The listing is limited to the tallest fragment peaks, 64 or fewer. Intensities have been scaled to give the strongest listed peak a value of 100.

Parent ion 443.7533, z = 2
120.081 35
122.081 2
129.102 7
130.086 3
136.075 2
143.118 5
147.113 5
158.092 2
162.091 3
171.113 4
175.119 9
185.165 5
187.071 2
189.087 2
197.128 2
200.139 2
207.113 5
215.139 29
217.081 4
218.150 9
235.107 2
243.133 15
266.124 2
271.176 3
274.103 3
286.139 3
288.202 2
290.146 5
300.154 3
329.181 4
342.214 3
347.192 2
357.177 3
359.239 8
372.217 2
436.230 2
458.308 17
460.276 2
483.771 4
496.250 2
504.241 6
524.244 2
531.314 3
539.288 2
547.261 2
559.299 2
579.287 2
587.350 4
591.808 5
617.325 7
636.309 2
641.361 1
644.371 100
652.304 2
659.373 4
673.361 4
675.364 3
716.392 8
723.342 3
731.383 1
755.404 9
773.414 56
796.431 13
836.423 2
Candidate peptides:
#1 IEGEVALR, probability 0.99
Calculated monoisotopic mass: 885.4920 Da; Matched intensity: 59%; Bonds covered: 7 of 7; Order taken from the database: none
Explained peaks: internal VA-28 = 143.118 | y1-17 = 158.092 | internal VA = 171.113 | y1 = 175.119 | internal EG = 187.071 | a2 = 215.139 | b2 = 243.133 | y2-17 = 271.176 | internal GEV = 286.139 | y2 = 288.202 | b3 = 300.154 | y3-17 = 342.214 | internal GEVA = 357.177 | y3 = 359.239 | y4 = 458.308 | y5 = 587.350 | y6 = 644.371 | y7-18 = 755.404 | y7 = 773.414
Likely co-fragmented peptide: FSEGLHQAIEAK [z=3] - y1 = 147.113 | y2 = 218.150 | b2 = 235.107 | y3 = 347.192 | y4 = 460.276 | y5 = 531.314 | y6 = 659.373 | y7 = 796.431

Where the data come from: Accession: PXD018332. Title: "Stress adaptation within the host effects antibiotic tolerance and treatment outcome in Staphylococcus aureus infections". Sample species: Staphylococcus aureus. Insoluble protein fraction digested with trypsin by microwave-assisted digestion (60°C, 30 min), dried, dissolved in 0.1% formic acid; nanoAcquity UPLC coupled to Q Exactive, HCD fragmentation. Sample details: extract: insoluble protein fraction, trypsin digest. Cleavage enzyme: trypsin. The peptides were measured on Q Exactive.